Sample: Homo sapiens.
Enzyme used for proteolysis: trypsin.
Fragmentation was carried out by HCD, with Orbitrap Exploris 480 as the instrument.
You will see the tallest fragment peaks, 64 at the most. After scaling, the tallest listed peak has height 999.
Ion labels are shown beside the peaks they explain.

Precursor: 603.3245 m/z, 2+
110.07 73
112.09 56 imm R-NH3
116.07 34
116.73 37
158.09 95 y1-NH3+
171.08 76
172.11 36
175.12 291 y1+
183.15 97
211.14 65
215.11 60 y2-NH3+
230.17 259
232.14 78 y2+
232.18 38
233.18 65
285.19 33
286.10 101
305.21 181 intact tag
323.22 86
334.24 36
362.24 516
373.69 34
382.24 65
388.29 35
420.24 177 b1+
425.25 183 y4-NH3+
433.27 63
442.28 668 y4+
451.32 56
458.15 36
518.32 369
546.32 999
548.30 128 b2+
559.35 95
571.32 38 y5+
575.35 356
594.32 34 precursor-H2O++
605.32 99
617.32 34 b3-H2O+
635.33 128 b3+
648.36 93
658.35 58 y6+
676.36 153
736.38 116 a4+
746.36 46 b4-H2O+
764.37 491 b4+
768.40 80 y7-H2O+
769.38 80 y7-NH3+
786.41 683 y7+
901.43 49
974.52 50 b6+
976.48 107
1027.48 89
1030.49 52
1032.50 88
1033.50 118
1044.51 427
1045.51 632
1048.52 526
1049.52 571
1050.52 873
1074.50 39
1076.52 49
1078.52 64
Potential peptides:
* (tmtpro)-DQSEPLGR (secure, 99%)
Elemental formula: C44[13C]7H85N13[15N]2O18; Monoisotopic mass: 1204.6373 Da; Precursor mass error: -2.3 ppm; Explained intensity: 33%; Cleavages seen: 6 of 7; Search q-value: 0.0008; Source protein: 2',5'-phosphodiesterase 12 (PDE12, Q6L8Q7); Protein positions: 66-73; Taxon: Homo sapiens; Observed mass: 1204.634 Da